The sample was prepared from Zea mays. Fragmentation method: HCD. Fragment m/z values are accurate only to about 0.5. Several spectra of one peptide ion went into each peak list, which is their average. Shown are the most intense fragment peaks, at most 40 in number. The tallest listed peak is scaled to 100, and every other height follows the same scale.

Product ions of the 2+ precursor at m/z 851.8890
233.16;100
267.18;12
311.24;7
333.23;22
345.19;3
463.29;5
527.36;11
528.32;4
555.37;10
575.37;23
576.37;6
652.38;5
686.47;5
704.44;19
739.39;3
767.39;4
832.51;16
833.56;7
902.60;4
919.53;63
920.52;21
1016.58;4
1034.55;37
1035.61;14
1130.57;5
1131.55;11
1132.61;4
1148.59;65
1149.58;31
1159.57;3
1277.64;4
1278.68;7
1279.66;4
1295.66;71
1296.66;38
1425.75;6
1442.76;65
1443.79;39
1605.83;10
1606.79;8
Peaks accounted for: [(333.23, "y3 +SAR"), (575.37, "y5 +LE"), (704.44, "y6 +E"), (832.51, "y7 +Q"), (919.53, "y8 +S"), (1034.55, "y9 +D"), (1148.59, "y10 +N"), (1295.66, "y11 +F"), (1442.76, "y12 +F"), (1605.83, "y13 +Y"), (555.37, "b4"), (686.47, "y6-H2O"), (902.60, "y8-NH3"), (1016.58, "y9-H2O"), (1130.57, "y10-H2O"), (1131.55, "y10-NH3"), (1277.64, "y11-H2O"), (1278.68, "y11-NH3"), (1425.75, "y12-NH3"), (652.38, "b5-NH3"), (767.39, "b6-NH3"), (233.16, "a2"), (527.36, "a4"), (576.37, "y5 13C"), (833.56, "y7 13C"), (920.52, "y8 13C"), (1035.61, "y9 13C"), (1132.61, "y10-NH3 13C"), (1149.58, "y10 13C"), (1279.66, "y11-NH3 13C"), (1296.66, "y11 13C"), (1443.79, "y12 13C"), (1606.79, "y13 13C")]
Best candidate: PYFFNDSQELESAR
Posterior probability: 99%
Modified residues: none
Elemental formula: C76H107N19O26
Intensity explained: 95%
Residues whose order the peaks leave open: L10-E11, S12-R14